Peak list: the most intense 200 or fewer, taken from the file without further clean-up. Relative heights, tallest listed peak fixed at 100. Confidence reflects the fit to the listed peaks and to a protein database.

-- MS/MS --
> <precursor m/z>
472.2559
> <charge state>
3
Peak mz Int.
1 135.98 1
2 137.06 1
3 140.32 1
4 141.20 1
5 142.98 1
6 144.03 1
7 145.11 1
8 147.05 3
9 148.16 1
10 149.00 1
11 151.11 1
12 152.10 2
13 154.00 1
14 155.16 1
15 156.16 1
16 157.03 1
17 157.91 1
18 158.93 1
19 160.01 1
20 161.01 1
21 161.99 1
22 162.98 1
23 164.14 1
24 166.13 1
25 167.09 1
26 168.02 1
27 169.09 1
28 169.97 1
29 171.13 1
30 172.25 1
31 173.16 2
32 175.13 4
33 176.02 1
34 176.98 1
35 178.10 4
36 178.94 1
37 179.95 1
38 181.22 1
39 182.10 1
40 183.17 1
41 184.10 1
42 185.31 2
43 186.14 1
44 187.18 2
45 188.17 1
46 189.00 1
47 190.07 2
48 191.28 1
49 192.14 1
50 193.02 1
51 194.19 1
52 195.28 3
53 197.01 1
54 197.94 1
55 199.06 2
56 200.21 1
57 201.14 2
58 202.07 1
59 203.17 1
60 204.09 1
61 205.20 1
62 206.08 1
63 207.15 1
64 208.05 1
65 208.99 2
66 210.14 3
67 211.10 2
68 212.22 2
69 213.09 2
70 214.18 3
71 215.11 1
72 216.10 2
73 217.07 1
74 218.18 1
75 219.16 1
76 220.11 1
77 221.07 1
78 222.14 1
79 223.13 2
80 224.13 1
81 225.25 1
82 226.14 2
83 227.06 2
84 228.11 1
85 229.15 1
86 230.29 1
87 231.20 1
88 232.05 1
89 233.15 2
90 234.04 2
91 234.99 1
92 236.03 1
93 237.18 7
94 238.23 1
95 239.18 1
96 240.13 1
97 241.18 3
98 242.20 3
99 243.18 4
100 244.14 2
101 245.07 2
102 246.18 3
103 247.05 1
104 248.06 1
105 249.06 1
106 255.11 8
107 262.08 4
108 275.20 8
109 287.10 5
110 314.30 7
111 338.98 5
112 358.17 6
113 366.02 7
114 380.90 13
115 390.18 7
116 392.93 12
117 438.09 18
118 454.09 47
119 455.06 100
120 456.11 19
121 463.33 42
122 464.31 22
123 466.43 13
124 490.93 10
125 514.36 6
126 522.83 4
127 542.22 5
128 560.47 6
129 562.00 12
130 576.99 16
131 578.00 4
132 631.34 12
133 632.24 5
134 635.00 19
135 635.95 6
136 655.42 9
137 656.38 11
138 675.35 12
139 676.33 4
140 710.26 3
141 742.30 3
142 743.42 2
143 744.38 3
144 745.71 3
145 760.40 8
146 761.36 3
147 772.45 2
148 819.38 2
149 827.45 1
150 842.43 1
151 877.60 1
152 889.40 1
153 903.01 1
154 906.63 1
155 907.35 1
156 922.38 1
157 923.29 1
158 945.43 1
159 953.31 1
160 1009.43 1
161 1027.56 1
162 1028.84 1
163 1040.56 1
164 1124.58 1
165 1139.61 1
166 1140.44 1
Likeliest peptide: NKLEGLED(+57.02)ALQK [70%] / none of these [30%]
Neutral mass: 1413.746 Da
Labelled peaks:
ion	m/z
y1	147.05
b2	243.18
y2	275.20
y6(2+)	380.90
b7(2+)	392.93
b5	542.22
b10-H2O(2+)	562.00
y5	631.34
y5+i	632.24
b11(2+)	635.00
b6	655.42
y6	760.40
y6+i	761.36

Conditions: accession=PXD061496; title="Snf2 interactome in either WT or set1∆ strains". Sampled organism(s): Saccharomyces cerevisiae. Recorded for this sample: material: Snf2-GFP affinity purification; extract: GFP nanobody pull-down, in-gel trypsin digest. Digest: trypsin. Acquired on Orbitrap Fusion. The fragment scans are low resolution (about ±0.5 m/z).